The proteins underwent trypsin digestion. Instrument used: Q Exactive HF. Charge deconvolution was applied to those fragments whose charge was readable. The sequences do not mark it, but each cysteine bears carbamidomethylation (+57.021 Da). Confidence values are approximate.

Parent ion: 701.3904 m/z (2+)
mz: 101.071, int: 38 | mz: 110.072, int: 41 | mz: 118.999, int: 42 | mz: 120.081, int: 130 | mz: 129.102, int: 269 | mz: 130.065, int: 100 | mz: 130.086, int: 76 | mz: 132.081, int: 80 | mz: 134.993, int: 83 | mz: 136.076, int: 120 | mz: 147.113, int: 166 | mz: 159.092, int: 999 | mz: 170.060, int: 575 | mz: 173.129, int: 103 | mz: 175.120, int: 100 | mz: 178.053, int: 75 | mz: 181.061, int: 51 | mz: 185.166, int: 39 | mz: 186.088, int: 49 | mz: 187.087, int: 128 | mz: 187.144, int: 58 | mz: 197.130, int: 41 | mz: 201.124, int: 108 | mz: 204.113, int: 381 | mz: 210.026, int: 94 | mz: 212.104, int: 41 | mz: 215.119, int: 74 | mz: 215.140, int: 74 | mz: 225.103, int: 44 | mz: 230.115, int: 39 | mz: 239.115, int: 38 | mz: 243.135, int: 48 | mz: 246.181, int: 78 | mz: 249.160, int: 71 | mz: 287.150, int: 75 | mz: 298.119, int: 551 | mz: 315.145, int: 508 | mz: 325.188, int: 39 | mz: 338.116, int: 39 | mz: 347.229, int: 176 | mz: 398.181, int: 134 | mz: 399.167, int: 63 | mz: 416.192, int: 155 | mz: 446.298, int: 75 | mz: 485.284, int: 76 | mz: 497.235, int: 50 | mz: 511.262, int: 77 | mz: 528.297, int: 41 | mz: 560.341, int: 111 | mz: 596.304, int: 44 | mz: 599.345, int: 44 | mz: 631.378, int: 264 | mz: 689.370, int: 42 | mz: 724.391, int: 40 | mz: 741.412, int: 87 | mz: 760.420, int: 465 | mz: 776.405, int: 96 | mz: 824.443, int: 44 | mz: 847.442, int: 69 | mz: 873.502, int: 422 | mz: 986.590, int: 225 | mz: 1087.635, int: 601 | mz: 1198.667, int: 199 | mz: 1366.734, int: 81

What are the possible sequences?
WQTLIEANVTVK (confidence 0.99)

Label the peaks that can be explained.
  101.071 immonium Q
  129.102 y1-H2O
  130.086 y1-NH3
  147.113 y1
  159.092 immonium W
  173.129 int(VT-CO)
  186.088 int(AN)
  187.144 int(TL-CO)
  197.130 int(TL-H2O)
  201.124 int(VT)
  212.104 int(QT-H2O)
  215.140 int(TL)
  230.115 int(QT)
  243.135 int(IE)
  246.181 y2
  287.150 a2
  298.119 b2-NH3
  315.145 b2
  347.229 y3
  398.181 b3-H2O
  399.167 b3-NH3
  416.192 b3
  446.298 y4
  485.284 y9-NH3++
  511.262 b4-H2O
  560.341 y5
  599.345 y11-H2O++
  631.378 y6
  760.420 y7
  873.502 y8
  986.590 y9
  1087.635 y10
  1198.667 y11-NH3

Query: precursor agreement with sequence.
Referenced to the computed m/z of 701.3905, the error is -0.1 ppm.